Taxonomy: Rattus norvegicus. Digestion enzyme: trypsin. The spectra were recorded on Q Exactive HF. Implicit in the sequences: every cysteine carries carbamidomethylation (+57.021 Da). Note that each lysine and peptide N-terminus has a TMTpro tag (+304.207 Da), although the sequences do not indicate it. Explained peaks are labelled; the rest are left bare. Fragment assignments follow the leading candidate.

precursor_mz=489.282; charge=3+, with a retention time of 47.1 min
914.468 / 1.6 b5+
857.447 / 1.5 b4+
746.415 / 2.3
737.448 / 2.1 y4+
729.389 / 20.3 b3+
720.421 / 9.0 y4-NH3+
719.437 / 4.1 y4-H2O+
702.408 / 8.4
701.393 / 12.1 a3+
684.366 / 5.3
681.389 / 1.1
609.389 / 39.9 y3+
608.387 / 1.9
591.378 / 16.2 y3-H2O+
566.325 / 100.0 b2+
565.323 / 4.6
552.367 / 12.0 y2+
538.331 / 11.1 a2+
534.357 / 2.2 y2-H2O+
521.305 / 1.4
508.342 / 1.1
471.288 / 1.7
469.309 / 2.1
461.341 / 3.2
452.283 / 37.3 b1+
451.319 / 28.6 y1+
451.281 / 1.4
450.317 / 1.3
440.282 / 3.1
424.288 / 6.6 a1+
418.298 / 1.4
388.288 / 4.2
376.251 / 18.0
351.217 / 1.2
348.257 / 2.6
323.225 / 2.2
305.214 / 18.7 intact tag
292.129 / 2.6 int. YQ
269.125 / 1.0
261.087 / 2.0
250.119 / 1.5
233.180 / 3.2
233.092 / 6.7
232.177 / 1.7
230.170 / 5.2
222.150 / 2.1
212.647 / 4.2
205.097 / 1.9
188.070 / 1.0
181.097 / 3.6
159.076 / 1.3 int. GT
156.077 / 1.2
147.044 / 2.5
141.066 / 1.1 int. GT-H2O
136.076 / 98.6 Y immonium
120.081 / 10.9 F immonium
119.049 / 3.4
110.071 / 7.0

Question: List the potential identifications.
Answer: FNYQGTK [99%]

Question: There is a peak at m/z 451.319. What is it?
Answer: m/z 451.319, ion y1+, the last residue (K), charge 1+.

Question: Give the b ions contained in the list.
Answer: b1, b2, b3, b4 and b5.

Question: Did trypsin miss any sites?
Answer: Missed sites: 0.

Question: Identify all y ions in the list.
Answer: y1, y2, y3 and y4.